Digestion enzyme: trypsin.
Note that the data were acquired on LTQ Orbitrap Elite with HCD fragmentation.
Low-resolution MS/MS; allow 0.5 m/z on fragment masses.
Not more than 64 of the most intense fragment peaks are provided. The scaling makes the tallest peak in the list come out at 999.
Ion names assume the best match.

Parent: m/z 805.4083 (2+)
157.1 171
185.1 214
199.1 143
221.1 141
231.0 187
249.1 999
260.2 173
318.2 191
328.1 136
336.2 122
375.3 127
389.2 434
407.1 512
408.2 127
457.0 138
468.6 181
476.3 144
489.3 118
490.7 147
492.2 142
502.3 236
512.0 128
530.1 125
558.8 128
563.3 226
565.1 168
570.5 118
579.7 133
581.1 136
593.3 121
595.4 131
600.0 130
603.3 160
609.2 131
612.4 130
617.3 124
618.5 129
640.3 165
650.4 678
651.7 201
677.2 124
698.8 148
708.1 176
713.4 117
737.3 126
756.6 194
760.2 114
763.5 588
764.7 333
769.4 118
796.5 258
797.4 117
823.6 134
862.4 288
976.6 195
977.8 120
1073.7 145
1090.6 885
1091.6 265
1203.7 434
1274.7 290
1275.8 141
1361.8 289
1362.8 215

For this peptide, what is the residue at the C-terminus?
The residue is lysine (K).

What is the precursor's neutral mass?
Computed: 1608.802 Da. Method: (m/z − 1.00728) × 2.

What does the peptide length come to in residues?
The peptide has 15 residues.

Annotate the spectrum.
mz,ion
221.1,a2
231.0,b2-H2O
249.1,b2
260.2,y2
318.2,b3-H2O
336.2,b3
375.3,y3
389.2,b4-H2O
407.1,b4
408.2,b4 isotope
476.3,y4
492.2,a5
502.3,b5-H2O
563.3,y5
617.3,b6-NH3
650.4,y6
763.5,y7
796.5,p-H2O 2+
862.4,y8
976.6,y9
977.8,y9 isotope
1090.6,y10
1091.6,y10 isotope
1203.7,y11
1274.7,y12
1275.8,y12 isotope
1361.8,y13
1362.8,y13 isotope

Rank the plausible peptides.
M[Oxidation]TSAINNVLSSTDIK, secure